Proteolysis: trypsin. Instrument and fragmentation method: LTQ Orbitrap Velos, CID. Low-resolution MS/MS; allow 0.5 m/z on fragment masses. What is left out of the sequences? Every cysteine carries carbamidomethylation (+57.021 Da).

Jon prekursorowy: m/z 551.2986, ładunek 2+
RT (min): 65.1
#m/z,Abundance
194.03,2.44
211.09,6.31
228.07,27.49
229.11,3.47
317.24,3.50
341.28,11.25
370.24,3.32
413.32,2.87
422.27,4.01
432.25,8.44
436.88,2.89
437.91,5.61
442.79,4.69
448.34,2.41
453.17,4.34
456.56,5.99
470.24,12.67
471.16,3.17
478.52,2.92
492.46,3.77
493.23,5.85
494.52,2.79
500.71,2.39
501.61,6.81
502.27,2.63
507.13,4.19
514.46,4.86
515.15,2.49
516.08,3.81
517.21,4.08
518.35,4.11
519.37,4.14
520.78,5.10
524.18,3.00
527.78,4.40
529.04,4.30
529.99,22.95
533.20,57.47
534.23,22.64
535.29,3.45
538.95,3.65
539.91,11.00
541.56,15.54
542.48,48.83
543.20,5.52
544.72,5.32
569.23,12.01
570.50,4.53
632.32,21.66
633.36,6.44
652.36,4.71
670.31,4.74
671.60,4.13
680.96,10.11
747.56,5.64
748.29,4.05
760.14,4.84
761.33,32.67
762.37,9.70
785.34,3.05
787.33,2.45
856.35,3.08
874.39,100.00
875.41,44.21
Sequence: VQLEVSEAAR
Certainty: 99%
Not ruled out: none close
Modifications: none
Formula: C46H80N14O17
Mass error: +0.1 ppm
Intensity explained: 65%
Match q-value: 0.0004
Stretches of unproven order: V1-Q2, S6-E7, A9-R10
Marked peaks:
211.09 b(2)-NH3
228.07 b(2)
341.28 b(3)
453.17 b(4)-NH3
470.24 b(4)
471.16 b(4) M+1
515.15 y(5)-H2O
533.20 y(5)
534.23 y(5) M+1
542.48 precursor-H2O^2
569.23 b(5)
632.32 y(6)
633.36 y(6) M+1
761.33 y(7)
762.37 y(7) M+1
785.34 b(7)
856.35 b(8)
874.39 y(8)
875.41 y(8) M+1